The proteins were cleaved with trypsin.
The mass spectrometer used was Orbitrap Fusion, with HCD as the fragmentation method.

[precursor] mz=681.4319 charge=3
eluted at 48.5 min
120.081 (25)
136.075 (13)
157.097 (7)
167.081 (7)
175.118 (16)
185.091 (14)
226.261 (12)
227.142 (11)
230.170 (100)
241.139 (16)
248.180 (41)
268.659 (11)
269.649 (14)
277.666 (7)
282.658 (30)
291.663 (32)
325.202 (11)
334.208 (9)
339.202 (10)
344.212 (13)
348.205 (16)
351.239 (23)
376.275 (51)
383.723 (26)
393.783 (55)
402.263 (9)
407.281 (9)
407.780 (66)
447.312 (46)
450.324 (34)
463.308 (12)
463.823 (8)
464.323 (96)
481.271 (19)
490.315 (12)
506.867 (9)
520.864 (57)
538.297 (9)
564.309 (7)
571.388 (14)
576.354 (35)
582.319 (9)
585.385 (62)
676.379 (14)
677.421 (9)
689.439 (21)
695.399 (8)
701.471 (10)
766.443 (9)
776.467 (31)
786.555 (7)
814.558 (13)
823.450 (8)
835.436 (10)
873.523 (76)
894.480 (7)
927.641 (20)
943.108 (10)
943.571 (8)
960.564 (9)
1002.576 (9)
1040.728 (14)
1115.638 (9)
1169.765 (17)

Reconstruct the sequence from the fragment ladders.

The uncharged mass of the precursor at m/z 681.4319 (3+) is 2041.274 Da.

y series, reading in from the C-terminus, initial value water plus a proton (19.018):
y1 376.275: +357.257 = K(+229.16)
y2 447.312: +71.037 = A
y3 576.354: +129.042 = E
y4 689.439: +113.085 = L/I
y5 776.467: +87.028 = S
y6 873.523: +97.056 = P
y7 1002.576: +129.053 = E
From the last y ion up to MH+: 1039.71 = residues left unassigned

Take a proton (1.007) as the start and read the b series from the N-terminus:
b2 701.471: +700.464 = possibly K(+229.16) + N, after taking off the terminal +229.16
b3 814.558: +113.087 = L/I
b4 927.641: +113.083 = L/I
b5 1040.728: +113.087 = L/I
b6 1169.765: +129.037 = E

The steps fix (700.464 Da)LLLEPSLEAK[+229.1629], where a mass stands for residues that they leave open. Leu and Ile weigh the same, so both are written L.

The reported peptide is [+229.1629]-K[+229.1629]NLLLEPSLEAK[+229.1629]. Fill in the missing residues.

Gap 700.464 -> [+229.1629]-K[+229.1629]N (700.464)
Calculated mass 2041.276 Da; observed 2041.274 Da.

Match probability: 0.99
Marked peaks: 157.097 internal-PS-CO | 167.081 internal-PS-H2O | 185.091 internal-PS | 230.170 whole tag | 351.239 b2^2 | 376.275 y1 | 407.780 b3^2 | 447.312 y2 | 464.323 b4^2 | 520.864 b5^2 | 576.354 y3 | 585.385 b6^2 | 677.421 b8^2 | 689.439 y4 | 701.471 b2 | 776.467 y5 | 786.555 a3 | 814.558 b3 | 873.523 y6 | 927.641 b4 | 1002.576 y7 | 1040.728 b5 | 1115.638 y8 | 1169.765 b6